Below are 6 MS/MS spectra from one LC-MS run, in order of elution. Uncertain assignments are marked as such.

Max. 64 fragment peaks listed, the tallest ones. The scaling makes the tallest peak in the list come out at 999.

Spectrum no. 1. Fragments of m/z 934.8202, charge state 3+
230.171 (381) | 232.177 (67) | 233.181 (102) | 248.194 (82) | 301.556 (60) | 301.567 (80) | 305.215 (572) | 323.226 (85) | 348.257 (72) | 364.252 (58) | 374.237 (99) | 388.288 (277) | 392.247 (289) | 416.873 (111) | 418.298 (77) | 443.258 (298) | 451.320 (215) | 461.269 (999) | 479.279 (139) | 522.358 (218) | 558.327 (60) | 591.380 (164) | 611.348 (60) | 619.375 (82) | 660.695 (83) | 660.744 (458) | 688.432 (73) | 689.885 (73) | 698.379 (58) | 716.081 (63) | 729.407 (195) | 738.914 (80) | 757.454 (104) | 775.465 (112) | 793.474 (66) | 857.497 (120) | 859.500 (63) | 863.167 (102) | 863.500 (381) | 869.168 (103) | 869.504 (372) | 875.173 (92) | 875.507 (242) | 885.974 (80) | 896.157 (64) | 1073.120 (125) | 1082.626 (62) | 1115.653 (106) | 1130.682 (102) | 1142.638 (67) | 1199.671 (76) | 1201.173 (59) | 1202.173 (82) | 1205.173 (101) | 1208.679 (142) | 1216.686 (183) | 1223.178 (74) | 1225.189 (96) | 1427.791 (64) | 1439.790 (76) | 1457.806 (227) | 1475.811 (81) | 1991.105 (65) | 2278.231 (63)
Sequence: (tmtpro)-SSPAS(ph)K(tmtpro)PGSTPS(ph)RPSSAK(tmtpro) isolated at M+1
Conf.: 25%
Competing matches: (tmtpro)-SSPAS(ph)K(tmtpro)PGSTPSRPSS(ph)AK(tmtpro) isolated at M+1 - 20%; (tmtpro)-SS(ph)PASK(tmtpro)PGSTPS(ph)RPSSAK(tmtpro) isolated at M+1 - 15%; (tmtpro)-SS(ph)PASK(tmtpro)PGSTPSRPSS(ph)AK(tmtpro) isolated at M+1 - 15%
Localization is not certain.
Annotation (top candidate): [(451.320, "y1"), (522.358, "y2"), (793.474, "y5"), (392.247, "b1"), (479.279, "b2"), (591.380, "y3-H2O"), (775.465, "y5-H2O"), (1115.653, "y8-H3PO4"), (1457.806, "y12-H3PO4"), (729.407, "y12-H3PO4++"), (461.269, "b2-H2O"), (558.327, "b3-H2O"), (364.252, "a1"), (305.215, "cleaved tag")]

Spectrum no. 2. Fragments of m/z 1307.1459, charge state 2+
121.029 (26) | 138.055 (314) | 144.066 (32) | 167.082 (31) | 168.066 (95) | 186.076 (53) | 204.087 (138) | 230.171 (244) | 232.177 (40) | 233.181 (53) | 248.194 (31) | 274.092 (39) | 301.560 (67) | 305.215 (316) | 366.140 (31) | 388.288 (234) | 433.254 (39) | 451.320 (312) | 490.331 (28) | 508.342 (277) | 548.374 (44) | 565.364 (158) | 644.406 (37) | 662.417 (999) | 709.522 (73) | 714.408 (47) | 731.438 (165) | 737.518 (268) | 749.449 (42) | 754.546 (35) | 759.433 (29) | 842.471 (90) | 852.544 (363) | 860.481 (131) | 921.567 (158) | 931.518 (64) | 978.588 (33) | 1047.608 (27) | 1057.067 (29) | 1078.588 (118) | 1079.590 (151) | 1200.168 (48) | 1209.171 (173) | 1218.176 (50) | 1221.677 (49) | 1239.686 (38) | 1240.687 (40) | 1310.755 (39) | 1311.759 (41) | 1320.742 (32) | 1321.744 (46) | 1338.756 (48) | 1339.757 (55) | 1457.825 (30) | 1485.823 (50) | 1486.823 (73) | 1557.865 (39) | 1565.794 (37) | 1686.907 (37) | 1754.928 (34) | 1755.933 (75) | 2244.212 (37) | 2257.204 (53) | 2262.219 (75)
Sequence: (tmtpro)-K(tmtpro)DS(ph)GSSSVFAES(ph)PGGK(tmtpro) isolated at M+1
Conf.: 45%
Competing matches: (tmtpro)-K(tmtpro)DSGS(ph)SSVFAES(ph)PGGK(tmtpro) isolated at M+1 - 20%; (tmtpro)-K(tmtpro)DSGSS(ph)SVFAES(ph)PGGK(tmtpro) isolated at M+1 - 20%; (tmtpro)-K(tmtpro)DSGSSS(ph)VFAES(ph)PGGK(tmtpro) isolated at M+1 - 15%
Localization is not certain.
Annotation (top candidate): [(451.320, "y1"), (508.342, "y2"), (565.364, "y3"), (662.417, "y4"), (737.518, "b1"), (852.544, "b2"), (490.331, "y2-H2O"), (644.406, "y4-H2O"), (731.438, "y5-H3PO4"), (860.481, "y6-H3PO4"), (931.518, "y7-H3PO4"), (1078.588, "y8-H3PO4"), (921.567, "b3-H3PO4"), (978.588, "b4-H3PO4"), (1239.686, "b7-H3PO4"), (1338.756, "b8-H3PO4"), (1485.823, "b9-H3PO4"), (1565.794, "b9-H2O"), (709.522, "a1"), (305.215, "cleaved tag"), (1079.590, "y8-H3PO4 M+1"), (1240.687, "b7-H3PO4 M+1"), (1339.757, "b8-H3PO4 M+1"), (1486.823, "b9-H3PO4 M+1")]

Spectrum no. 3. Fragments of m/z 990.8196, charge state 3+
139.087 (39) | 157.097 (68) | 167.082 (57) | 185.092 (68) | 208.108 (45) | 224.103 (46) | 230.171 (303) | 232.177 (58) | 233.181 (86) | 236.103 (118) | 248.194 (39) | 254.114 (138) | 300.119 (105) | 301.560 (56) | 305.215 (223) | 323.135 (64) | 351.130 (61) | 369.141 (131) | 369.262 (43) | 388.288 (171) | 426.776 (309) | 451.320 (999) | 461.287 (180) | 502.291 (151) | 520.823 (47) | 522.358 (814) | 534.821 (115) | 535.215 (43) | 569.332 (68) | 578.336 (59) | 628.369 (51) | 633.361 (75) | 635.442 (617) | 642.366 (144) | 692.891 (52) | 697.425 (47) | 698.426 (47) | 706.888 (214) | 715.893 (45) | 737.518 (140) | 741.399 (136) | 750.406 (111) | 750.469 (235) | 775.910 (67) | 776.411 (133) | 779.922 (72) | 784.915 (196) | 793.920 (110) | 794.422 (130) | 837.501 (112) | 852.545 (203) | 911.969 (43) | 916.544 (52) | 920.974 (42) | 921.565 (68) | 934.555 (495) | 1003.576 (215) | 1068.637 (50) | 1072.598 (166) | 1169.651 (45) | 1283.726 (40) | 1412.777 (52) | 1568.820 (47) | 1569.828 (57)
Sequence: (tmtpro)-K(tmtpro)DS(ph)FSQESSPSS(ph)PSDLAK(tmtpro) isolated at M+1
Conf.: 98%
Competing matches: none in contention
Cleavages seen: 8 of 17
Annotation: [(451.320, "y1"), (522.358, "y2"), (635.442, "y3"), (750.469, "y4"), (837.501, "y5"), (934.555, "y6"), (737.518, "b1"), (369.262, "b1++"), (852.545, "b2"), (426.776, "b2++"), (916.544, "y6-H2O"), (1003.576, "y7-H3PO4"), (502.291, "y7-H3PO4++"), (921.565, "b3-H3PO4"), (461.287, "b3-H3PO4++"), (1068.637, "b4-H3PO4"), (534.821, "b4-H3PO4++"), (578.336, "b5-H3PO4++"), (1283.726, "b6-H3PO4"), (642.366, "b6-H3PO4++"), (1412.777, "b7-H3PO4"), (706.888, "b7-H3PO4++"), (750.406, "b8-H3PO4++"), (793.920, "b9-H3PO4++"), (157.097, "int. SP-CO"), (167.082, "int. SP-H2O"), (185.092, "int. SP"), (300.119, "int. PSD"), (305.215, "cleaved tag"), (794.422, "b9-H3PO4++ M+1")]

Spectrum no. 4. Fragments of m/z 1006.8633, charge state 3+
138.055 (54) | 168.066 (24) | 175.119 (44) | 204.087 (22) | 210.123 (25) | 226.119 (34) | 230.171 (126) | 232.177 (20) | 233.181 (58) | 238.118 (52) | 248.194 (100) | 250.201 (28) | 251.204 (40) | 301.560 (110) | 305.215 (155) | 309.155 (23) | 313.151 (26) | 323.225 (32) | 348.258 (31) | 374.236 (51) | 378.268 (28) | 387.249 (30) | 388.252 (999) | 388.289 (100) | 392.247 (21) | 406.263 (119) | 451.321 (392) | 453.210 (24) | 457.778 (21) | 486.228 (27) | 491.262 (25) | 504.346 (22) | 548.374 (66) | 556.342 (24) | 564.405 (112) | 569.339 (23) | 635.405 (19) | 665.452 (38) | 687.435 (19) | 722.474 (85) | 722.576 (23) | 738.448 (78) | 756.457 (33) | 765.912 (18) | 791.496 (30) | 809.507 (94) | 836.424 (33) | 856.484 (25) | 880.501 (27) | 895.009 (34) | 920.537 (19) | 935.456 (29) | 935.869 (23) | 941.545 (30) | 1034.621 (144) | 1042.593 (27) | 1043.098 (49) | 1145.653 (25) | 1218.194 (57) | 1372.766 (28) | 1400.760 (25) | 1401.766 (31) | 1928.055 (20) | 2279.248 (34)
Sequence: (tmtpro)-TPALS(ph)PQRPLT(ph)TQQPQSGTLK(tmtpro) isolated at M+1
Conf.: 30%
Competing matches: (tmtpro)-T(ph)PALSPQRPLT(ph)TQQPQSGTLK(tmtpro) isolated at M+1 - 25%; (tmtpro)-TPALS(ph)PQRPLTT(ph)QQPQSGTLK(tmtpro) isolated at M+1 - 25%; (tmtpro)-T(ph)PALSPQRPLTT(ph)QQPQSGTLK(tmtpro) isolated at M+1 - 20%
Localization is not certain.
Annotation (top candidate): [(451.321, "y1"), (564.405, "y2"), (665.452, "y3"), (722.474, "y4"), (809.507, "y5"), (1034.621, "y7"), (406.263, "b1"), (687.435, "b4"), (791.496, "y5-H2O"), (920.537, "y6-NH3"), (1145.653, "y8-NH3"), (556.342, "b3-H2O"), (756.457, "b5-H3PO4"), (836.424, "b5-H2O"), (569.339, "b8-H3PO4++"), (378.268, "a1"), (313.151, "int. PQS"), (305.215, "cleaved tag")]

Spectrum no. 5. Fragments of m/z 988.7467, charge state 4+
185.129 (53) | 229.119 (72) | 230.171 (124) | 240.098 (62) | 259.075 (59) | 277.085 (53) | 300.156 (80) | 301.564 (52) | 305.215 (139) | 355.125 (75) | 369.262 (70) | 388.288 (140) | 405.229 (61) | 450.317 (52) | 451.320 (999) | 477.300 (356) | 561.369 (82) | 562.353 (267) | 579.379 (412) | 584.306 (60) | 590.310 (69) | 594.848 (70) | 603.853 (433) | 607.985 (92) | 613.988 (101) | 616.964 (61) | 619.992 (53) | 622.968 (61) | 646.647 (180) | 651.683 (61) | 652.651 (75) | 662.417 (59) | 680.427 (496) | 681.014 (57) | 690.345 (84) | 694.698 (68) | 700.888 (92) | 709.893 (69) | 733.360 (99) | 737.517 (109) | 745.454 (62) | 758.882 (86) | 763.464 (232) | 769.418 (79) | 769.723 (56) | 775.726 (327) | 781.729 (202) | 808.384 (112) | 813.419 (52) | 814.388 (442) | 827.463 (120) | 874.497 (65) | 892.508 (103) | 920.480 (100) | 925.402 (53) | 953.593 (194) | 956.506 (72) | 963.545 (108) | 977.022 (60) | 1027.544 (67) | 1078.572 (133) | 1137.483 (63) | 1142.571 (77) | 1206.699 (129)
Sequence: (tmtpro)-K(tmtpro)SEPSS(ph)PDHGSSAIEQDLAALDAEM(ox)TQK(tmtpro) isolated at M+1
Conf.: 80%
Competing matches: (tmtpro)-K(tmtpro)SEPS(ph)SPDHGSSAIEQDLAALDAEM(ox)TQK(tmtpro) isolated at M+1 - 15%
Localization is not certain.
Annotation (top candidate): [(451.320, "y1"), (579.379, "y2"), (680.427, "y3"), (827.463, "y4"), (956.506, "y5"), (1027.544, "y6"), (1142.571, "y7"), (813.419, "y12++"), (737.517, "b1"), (369.262, "b1++"), (953.593, "b3"), (477.300, "b3++"), (758.882, "b8++"), (652.651, "b13+++"), (690.345, "b14+++"), (733.360, "b15+++"), (814.388, "b17+++"), (561.369, "y2-H2O"), (562.353, "y2-NH3"), (662.417, "y3-H2O"), (763.464, "y4-CH4SO"), (405.229, "y4-H2O++"), (892.508, "y5-CH4SO"), (963.545, "y6-CH4SO"), (1078.572, "y7-CH4SO"), (1206.699, "b6-H3PO4"), (603.853, "b6-H3PO4++"), (709.893, "b8-H3PO4++"), (185.129, "int. AI"), (229.119, "int. DL"), (259.075, "int. EM(ox)-H2O"), (277.085, "int. EM(ox)"), (300.156, "int. DLA"), (305.215, "cleaved tag")]

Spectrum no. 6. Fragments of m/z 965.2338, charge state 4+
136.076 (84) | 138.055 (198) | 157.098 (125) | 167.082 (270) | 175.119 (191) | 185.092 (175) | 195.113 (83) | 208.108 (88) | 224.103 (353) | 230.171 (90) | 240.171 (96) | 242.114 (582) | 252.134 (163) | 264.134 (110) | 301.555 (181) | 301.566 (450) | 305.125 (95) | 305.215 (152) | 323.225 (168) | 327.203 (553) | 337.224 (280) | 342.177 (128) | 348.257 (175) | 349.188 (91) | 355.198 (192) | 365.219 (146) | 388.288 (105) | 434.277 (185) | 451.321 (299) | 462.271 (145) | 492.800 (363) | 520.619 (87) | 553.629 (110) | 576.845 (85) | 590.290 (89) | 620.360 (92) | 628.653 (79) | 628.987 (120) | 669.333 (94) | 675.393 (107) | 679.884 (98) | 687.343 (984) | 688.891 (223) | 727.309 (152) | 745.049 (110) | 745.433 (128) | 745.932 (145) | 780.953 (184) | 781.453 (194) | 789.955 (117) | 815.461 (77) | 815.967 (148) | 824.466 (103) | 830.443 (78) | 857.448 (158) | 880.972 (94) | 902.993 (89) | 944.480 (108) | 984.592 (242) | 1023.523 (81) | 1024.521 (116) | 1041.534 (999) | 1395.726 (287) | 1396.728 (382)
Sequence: (tmtpro)-RLNNLS(ph)PASHLASSS(ph)PPPGLPSGLPSGLPSGSPSR isolated at M+2
Conf.: 75%
Competing matches: (tmtpro)-RLNNLS(ph)PASHLASS(ph)SPPPGLPSGLPSGLPSGSPSR isolated at M+2 - 15%
Localization is not certain.
Annotation (top candidate): [(175.119, "y1"), (252.134, "y5++"), (590.290, "y6"), (687.343, "y7"), (857.448, "y9"), (944.480, "y10"), (1041.534, "y11"), (1395.726, "y15"), (553.629, "b12+++"), (342.177, "y3-NH3"), (669.333, "y7-H2O"), (1023.523, "y11-H2O"), (984.592, "b6-H3PO4"), (492.800, "b6-H3PO4++"), (576.845, "b8-H3PO4++"), (620.360, "b9-H3PO4++"), (688.891, "b10-H3PO4++"), (745.433, "b11-H3PO4++"), (780.953, "b12-H3PO4++"), (824.466, "b13-H3PO4++"), (224.103, "int. PSG-H2O"), (242.114, "int. PSG"), (349.188, "int. PPPG"), (355.198, "int. GLPS"), (365.219, "int. PPGL"), (462.271, "int. PPPGL"), (305.215, "cleaved tag"), (745.932, "b11-H3PO4++ M+1"), (781.453, "b12-H3PO4++ M+1"), (1024.521, "y11-H2O M+1"), (1396.728, "y15 M+1")]

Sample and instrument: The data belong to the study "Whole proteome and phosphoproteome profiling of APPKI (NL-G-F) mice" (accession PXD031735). The sample derives from Mus musculus. Conditions of this sample: material: brain. enzyme=trypsin. Instrument: Q Exactive HF, HCD.